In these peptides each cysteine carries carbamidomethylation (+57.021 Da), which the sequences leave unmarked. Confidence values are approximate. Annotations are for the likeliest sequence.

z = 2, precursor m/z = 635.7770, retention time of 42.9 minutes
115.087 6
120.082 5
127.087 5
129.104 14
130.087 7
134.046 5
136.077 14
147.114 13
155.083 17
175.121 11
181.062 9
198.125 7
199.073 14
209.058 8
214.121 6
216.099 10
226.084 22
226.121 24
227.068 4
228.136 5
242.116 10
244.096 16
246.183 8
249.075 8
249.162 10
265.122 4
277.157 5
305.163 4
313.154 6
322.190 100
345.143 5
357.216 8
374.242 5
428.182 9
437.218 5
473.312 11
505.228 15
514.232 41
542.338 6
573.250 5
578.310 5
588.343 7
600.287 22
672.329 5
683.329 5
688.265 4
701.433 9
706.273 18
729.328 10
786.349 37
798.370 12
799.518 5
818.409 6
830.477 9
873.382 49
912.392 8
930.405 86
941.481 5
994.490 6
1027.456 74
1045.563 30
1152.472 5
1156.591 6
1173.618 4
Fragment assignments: {"175.121": "y_1+", "322.190": "y_2+", "437.218": "y_3+", "600.287": "y_4+", "729.328": "y_5+", "786.349": "y_6+", "873.382": "y_7+", "930.405": "y_8+", "1027.456": "y_9+", "514.232": "y_9++", "244.096": "b_2+", "305.163": "y_2-NH3+", "912.392": "y_8-H2O+", "505.228": "y_9-H2O++", "226.084": "b_2-H2O+", "227.068": "b_2-NH3+", "216.099": "a_2+", "313.154": "a_3+", "127.087": "internal-PG-CO", "155.083": "internal-PG", "242.116": "internal-PGS", "428.182": "internal-PGSGE", "120.082": "F immonium", "136.077": "Y immonium"}
Peptide matches:
1) ENPGSGEYDFR | almost certain, 99%
Precursor error: +10.4 ppm; Backbone bonds with an ion: 9 of 10; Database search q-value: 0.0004; Organism: Homo sapiens; Order not fixed by the main ion series: E1-N2

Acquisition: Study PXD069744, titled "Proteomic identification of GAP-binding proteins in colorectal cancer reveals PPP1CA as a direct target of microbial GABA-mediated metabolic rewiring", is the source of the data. This sample is of Homo sapiens origin. Experimental condition: strain: RKO; material: cell lysate; health: colorectal cancer; treatment: vehicle (DMSO). The digesting enzyme was trypsin. Fragmentation by HCD; spectra measured on Orbitrap Fusion Lumos.